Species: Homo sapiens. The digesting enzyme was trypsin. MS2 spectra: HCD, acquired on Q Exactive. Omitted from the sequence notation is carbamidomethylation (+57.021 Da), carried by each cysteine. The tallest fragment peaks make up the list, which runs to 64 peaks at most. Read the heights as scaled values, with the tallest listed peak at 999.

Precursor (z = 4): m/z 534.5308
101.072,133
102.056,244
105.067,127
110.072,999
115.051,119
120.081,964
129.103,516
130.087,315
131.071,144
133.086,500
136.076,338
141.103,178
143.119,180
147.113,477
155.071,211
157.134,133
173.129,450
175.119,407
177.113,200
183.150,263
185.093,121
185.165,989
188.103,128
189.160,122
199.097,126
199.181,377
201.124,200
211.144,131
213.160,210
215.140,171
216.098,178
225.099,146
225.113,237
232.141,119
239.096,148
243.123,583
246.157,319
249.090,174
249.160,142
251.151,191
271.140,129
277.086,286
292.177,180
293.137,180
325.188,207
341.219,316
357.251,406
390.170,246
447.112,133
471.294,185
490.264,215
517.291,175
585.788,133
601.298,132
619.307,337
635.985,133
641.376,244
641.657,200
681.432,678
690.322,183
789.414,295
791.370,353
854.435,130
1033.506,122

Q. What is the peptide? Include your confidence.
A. VINTSHLSIHK[GG]TWEEAR
Confidence in the match: 99%

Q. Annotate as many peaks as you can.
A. 102.056 [imm. E]; 110.072 [imm. H]; 175.119 [y1]; 185.165 [a2]; 188.103 [y3^2]; 213.160 [b2]; 246.157 [y2]; 585.788 [y8^2]; 641.657 [y15^3]; 690.322 [y5]; 791.370 [y6]; 854.435 [y13^2]; 1033.506 [y7]

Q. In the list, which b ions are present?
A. b2.

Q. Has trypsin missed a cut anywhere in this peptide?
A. No, none.

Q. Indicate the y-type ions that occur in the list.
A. y1, y2, y3, y5, y6, y7, y8, y13 and y15.